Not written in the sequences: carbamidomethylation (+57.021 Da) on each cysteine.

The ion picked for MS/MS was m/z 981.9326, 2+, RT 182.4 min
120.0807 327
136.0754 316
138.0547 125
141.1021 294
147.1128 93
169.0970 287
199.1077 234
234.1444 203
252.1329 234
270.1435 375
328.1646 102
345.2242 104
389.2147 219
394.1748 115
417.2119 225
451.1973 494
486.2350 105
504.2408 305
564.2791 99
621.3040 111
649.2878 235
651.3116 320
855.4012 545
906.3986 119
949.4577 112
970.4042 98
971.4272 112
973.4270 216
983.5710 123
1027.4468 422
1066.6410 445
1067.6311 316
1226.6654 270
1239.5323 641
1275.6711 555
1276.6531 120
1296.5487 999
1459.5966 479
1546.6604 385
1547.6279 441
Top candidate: APTFSYGPDGN(deam)GFSLGCSK 99%
Mass error: +2.1 ppm | Bond coverage: 14 of 18 | Source protein: Palmitoyltransferase ZDHHC20 (ZDHHC20, Q5W0Z9) | Residues: 247-265 | Taxon: Homo sapiens | Precursor neutral mass: 1961.851 Da | Order not shown by the fragments: A1-P2, P8-D9, G10-N11, G12-F13
Annotation:
120.0807 327 imm(F)
136.0754 316 imm(Y)
138.0547 125 unassigned
141.1021 294 a2
147.1128 93 y1
169.0970 287 b2
199.1077 234 PT internal
234.1444 203 y2
252.1329 234 b3-H2O
270.1435 375 b3
328.1646 102 unassigned
345.2242 104 unassigned
389.2147 219 a4
394.1748 115 y3
417.2119 225 b4
451.1973 494 y4
486.2350 105 b5-H2O
504.2408 305 b5
564.2791 99 y5
621.3040 111 unassigned
649.2878 235 unassigned
651.3116 320 y6
855.4012 545 y8
906.3986 119 unassigned
949.4577 112 unassigned
970.4042 98 unassigned
971.4272 112 unassigned
973.4270 216 precursor-NH3^2
983.5710 123 unassigned
1027.4468 422 y10
1066.6410 445 unassigned
1067.6311 316 unassigned
1226.6654 270 unassigned
1239.5323 641 y12
1275.6711 555 unassigned
1276.6531 120 unassigned
1296.5487 999 y13
1459.5966 479 y14
1546.6604 385 y15
1547.6279 441 unassigned

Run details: Derived from Homo sapiens. Method development study of an online two-dimensional reverse phase/reverse phase LC-MS/MS platform with a non-contiguous fractionating and concatenating (NCFC) device, compared with conventional contiguous 2D-RP/RPLC. A 20 ug human peptide digest was separated into 10 online fractions, run in triplicate with concatenation and once without. Protein cleavage by trypsin. These are HCD spectra.